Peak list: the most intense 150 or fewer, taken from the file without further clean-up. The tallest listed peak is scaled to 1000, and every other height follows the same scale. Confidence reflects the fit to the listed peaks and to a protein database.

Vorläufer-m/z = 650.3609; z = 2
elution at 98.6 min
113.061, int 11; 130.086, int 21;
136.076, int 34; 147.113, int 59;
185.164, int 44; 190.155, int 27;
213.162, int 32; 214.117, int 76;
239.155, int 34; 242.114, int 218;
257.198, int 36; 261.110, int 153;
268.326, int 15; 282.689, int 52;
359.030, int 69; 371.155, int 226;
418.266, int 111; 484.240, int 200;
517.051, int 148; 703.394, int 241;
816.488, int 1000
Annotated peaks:
m/z 816.488: y8
m/z 703.394: y7
m/z 371.155: b3
m/z 242.114: b2
m/z 484.240: b4
m/z 418.266: y4
m/z 214.117: a2
m/z 147.113: y1
m/z 130.086: y1-NH3
Best match: [+27.9949]-NVELLDAVSALK - probable, 90%
Modified residues: formylation on the N-terminus; Formula: C57H98N14O20; Monoisotopic mass: 1298.7082 Da; Mass error: -0.7 ppm; Intensity explained: 77%; Source protein: Uncharacterized protein (CHLRE_01g061077v5, A8JCS8); Residues: 90-101; Residues whose order the peaks leave open: N1-V2, D6-V8, S9-L11

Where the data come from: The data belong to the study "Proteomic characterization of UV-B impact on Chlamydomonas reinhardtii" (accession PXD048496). The sample comes from Chlamydomonas reinhardtii. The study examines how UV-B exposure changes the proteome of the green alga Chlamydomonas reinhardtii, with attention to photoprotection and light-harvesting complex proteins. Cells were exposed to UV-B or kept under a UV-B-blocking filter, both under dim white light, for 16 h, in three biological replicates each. Conditions of this sample: material: cells, membrane-enriched pellet; treatment: UV-B; time: 16 h; medium: High Salt Medium. Digested with trypsin. The peptides were measured on Q Exactive HF.